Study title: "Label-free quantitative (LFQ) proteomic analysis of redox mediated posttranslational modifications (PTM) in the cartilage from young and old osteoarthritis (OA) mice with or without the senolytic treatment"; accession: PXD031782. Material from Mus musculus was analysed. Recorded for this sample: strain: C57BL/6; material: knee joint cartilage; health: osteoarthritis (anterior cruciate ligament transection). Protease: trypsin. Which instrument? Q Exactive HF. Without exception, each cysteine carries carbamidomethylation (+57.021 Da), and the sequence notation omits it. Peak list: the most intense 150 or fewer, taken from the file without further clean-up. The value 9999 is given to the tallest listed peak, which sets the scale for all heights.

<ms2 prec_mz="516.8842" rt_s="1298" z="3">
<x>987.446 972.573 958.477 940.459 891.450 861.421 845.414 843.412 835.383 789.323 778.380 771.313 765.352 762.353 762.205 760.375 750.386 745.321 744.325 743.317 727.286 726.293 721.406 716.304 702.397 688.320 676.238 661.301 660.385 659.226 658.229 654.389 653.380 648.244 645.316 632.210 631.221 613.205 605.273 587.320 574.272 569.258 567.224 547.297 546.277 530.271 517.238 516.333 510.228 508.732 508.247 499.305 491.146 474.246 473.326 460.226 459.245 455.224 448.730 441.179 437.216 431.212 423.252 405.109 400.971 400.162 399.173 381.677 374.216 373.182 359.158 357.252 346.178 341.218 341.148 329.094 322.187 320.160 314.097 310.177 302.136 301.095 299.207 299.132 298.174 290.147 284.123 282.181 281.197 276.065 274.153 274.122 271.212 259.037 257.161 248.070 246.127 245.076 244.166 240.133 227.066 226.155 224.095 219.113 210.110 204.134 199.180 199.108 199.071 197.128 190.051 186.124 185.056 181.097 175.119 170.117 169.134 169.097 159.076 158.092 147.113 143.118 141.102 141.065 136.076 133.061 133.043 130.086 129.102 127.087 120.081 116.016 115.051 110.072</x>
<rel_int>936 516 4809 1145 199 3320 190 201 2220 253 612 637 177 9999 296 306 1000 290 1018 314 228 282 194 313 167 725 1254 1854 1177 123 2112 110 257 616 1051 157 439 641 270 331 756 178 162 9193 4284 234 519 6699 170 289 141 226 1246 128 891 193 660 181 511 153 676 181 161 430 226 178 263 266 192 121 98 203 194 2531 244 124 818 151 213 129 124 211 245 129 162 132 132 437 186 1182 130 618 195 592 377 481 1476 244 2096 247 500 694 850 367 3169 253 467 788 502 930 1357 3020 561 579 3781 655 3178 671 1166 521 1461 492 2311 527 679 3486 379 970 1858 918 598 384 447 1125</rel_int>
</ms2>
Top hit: DCEDAPVTDSHFR
Confidence: very strong, 99%
Close rivals: none
Chemical formula: C63H93N19O25S | Calculated monoisotopic mass: 1547.6311 Da | Share of listed intensity explained: 29% | Backbone bonds with an ion: 10 of 12 | Protein: Cartilage intermediate layer protein 2 (Cilp2, D3Z7H8) | Location: 892-904 | Order taken from the database: D1-C2, D4-A5
Labelled peaks: 175.119 -> y1, 322.187 -> y2, 459.245 -> y3, 546.277 -> y4, 661.301 -> y5, 762.353 -> y6, 381.677 -> y6^2, 861.421 -> y7, 431.212 -> y7^2, 958.477 -> y8, 276.065 -> b2, 405.109 -> b3, 158.092 -> y1-NH3, 843.412 -> y7-H2O, 940.459 -> y8-H2O, 248.070 -> a2, 284.123 -> internal DAP, 298.174 -> internal PVT, 110.072 -> imm(H), 120.081 -> imm(F), 133.043 -> imm(C(cam))